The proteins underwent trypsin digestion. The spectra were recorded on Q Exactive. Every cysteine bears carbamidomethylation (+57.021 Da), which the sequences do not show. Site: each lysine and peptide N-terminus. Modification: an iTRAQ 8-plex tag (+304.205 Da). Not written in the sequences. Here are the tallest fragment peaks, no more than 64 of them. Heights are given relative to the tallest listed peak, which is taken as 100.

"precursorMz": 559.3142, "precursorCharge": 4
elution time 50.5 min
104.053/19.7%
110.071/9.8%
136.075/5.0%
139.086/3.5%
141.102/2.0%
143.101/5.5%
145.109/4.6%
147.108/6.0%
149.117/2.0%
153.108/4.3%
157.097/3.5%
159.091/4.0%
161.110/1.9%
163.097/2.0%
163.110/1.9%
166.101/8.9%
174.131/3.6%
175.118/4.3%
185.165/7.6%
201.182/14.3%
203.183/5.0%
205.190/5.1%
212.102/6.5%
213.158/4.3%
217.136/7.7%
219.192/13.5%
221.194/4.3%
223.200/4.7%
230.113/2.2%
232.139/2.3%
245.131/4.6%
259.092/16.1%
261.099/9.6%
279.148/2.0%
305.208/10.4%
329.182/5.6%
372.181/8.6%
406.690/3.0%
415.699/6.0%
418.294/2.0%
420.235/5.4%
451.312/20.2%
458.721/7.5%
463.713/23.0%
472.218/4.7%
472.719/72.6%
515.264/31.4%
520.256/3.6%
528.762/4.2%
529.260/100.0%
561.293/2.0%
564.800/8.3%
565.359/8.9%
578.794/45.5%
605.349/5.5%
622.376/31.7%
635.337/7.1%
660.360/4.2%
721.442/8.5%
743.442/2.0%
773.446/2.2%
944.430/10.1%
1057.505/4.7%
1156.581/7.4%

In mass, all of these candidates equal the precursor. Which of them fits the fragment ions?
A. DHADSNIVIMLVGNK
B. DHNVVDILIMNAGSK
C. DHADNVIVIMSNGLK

A. Matched ions (b and y): 15 for A, 3 for B and 4 for C.

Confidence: firm, 99%
Fragment assignments:
y(1)	451.312
y(2)	565.359
y(3)	622.376
y(4)	721.442
b(1)	420.235
b(2)(2+)	279.148
b(4)(2+)	372.181
b(5)(2+)	415.699
b(6)	944.430
b(6)(2+)	472.719
b(7)	1057.505
b(7)(2+)	529.260
b(8)	1156.581
b(8)(2+)	578.794
b(9)(2+)	635.337
y(3)-17	605.349
b(5)-18(2+)	406.690
b(6)-18(2+)	463.713
b(7)-18(2+)	520.256
internal VG	157.097
internal IV-28	185.165
internal IV	213.158
internal IM-28	217.136
internal IM	245.131
imm M	104.053
imm H	110.071
tag ion	305.208